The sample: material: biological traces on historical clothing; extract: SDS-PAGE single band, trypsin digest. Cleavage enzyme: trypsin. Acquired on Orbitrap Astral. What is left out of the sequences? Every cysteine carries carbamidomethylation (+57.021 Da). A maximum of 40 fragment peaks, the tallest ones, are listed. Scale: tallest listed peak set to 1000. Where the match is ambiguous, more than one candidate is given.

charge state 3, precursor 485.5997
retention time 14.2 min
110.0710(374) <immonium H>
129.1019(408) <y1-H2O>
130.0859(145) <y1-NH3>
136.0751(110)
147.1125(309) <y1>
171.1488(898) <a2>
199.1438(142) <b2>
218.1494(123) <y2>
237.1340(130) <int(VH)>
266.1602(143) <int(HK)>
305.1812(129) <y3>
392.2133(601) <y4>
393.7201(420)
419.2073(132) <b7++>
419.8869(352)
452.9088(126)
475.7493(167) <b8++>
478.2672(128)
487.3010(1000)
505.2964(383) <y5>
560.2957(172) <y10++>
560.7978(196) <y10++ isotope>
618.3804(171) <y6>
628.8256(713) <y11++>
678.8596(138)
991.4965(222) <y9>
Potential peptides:
- VVHKEEDLISSAK (confidence 99%)
Modifications: none | Formula: C63H107N17O22 | Error: -0.3 ppm | Matched intensity: 71% | Backbone bonds with an ion: 9 of 12 | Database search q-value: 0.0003 | Neutral mass: 1453.777 Da | Residues whose order the peaks leave open: E5-D7